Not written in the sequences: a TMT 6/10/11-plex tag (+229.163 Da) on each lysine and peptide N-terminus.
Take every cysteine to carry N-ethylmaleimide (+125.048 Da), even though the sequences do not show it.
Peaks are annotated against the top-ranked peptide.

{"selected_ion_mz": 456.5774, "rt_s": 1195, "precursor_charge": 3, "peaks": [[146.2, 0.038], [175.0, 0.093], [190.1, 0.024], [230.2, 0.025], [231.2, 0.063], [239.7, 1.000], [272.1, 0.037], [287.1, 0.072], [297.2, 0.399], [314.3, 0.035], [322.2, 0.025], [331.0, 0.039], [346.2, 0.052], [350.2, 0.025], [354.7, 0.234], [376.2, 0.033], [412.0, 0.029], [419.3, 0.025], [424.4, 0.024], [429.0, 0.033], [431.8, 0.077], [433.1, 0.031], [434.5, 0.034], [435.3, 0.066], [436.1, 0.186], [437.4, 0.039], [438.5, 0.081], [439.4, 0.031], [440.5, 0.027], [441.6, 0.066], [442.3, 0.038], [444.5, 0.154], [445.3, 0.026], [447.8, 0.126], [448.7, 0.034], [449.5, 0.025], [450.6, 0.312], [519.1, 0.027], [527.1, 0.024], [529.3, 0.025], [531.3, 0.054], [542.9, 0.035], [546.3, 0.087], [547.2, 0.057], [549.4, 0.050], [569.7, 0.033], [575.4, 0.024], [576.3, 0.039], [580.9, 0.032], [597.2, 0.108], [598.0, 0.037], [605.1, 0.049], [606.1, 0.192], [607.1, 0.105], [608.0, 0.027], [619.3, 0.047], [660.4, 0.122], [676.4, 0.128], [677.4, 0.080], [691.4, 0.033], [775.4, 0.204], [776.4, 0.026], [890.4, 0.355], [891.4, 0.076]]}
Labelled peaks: 175.0 (y1 +R) | 239.7 (y3^2 +FR) | 297.2 (y4^2 +D) | 354.7 (y5^2 +D) | 419.3 (y6^2 +E) | 444.5 (b2 +TL) | 531.3 (b3 +S) | 660.4 (b4 +E) | 775.4 (b5 +D) | 890.4 (b6 +D) | 597.2 (b8^2 +FR) | 450.6 (prec-18^3) | 445.3 (b2 13C) | 776.4 (b5 13C) | 891.4 (b6 13C)
Best hit: TLSEDDFRR 0.99
Modified residues: only the fixed ones
Theoretical neutral mass: 1366.7044 Da
Mass error: +4.4 ppm
Bond coverage: 6 of 8
Source protein: Sodium channel protein type 7 subunit alpha (Scn7a, B1AYL1)
Protein positions: 1509-1517
Observed mass: 1366.710 Da
Order not fixed by the main ion series: T1-L2, F7-R8

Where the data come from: Sample organism: Mus musculus. The enzyme used for digestion was trypsin. Which instrument and fragmentation? LTQ Orbitrap Velos and CID. Fragment masses are of low resolution, good to about 0.5 m/z.